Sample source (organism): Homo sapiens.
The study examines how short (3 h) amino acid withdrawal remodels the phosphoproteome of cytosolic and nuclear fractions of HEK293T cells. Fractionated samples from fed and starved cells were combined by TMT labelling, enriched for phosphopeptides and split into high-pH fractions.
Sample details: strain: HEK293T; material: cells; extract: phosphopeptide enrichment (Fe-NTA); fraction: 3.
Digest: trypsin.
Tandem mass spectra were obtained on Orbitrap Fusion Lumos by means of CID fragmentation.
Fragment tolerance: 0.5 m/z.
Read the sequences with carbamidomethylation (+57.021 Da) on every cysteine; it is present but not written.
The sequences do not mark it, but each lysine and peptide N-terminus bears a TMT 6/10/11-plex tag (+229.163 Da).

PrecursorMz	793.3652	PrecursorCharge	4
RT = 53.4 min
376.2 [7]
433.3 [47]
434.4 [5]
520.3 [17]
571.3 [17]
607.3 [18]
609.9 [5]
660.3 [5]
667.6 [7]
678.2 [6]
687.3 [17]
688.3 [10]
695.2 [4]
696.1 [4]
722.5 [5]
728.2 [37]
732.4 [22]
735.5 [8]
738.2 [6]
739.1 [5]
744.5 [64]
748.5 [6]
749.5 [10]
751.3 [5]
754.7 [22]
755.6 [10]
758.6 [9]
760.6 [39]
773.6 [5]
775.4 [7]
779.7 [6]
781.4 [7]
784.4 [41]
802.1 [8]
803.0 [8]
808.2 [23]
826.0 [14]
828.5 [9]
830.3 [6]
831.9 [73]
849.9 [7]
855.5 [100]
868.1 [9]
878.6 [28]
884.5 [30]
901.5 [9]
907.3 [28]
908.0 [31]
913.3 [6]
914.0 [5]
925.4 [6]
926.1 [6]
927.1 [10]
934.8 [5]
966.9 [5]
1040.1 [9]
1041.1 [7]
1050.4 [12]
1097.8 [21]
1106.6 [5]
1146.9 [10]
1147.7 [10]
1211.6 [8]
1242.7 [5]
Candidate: SKFDS[Phospho]DEEEEDTENVEAASSGK
Confidence in the match: probable, 85%
Next best: S[Phospho]KFDSDEEEEDTENVEAASSGK, outside chance, 10%
The site of the modification is ambiguous.
Modified residues: phosphorylation on S5; Elemental formula: C120[13C]12H208N28[15N]3O56P; Theoretical neutral mass: 3169.4432 Da; Explained intensity: 26%; Backbone bonds with an ion: 11 of 21; Taxon: Homo sapiens
Peak annotations (first sequence): 376.2 [y1]; 433.3 [y2]; 434.4 [y2 M+1]; 520.3 [y3]; 607.3 [y4]; 609.9 [b6++]; 660.3 [y5-H2O]; 678.2 [y5]; 732.4 [y6-NH3]; 749.5 [y6]; 754.7 [b9-H3PO4++]; 868.1 [b10++]; 878.6 [y7]; 925.4 [b11++]; 927.1 [b12-H3PO4++]; 1097.8 [b14++]; 1146.9 [b15++]; 1211.6 [b16++]